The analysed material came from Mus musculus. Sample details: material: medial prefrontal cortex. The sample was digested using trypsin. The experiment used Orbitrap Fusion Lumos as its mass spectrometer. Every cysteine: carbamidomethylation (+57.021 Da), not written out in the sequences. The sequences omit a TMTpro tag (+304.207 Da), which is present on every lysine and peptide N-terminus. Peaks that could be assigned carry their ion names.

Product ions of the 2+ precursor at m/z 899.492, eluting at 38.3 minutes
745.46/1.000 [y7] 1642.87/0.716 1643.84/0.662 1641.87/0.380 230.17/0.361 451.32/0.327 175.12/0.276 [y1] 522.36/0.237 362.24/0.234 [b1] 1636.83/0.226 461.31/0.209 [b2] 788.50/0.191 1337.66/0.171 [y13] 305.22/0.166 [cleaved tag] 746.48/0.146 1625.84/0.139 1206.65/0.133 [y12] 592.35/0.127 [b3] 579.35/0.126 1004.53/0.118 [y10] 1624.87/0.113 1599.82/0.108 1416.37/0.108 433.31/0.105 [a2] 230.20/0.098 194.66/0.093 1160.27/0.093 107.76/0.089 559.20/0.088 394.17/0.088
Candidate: GVMTTSGDTGLSVIR (prob. 90%)
Mods: only the fixed ones; Formula: C69[13C]7H133N19[15N]2O26S; Explained intensity: 37%; Cleavages seen: 6 of 14; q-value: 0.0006; Source protein: Nuclear pore membrane glycoprotein 210 (Nup210, Q9QY81); Taxon: Mus musculus; Neutral mass: 1796.969 Da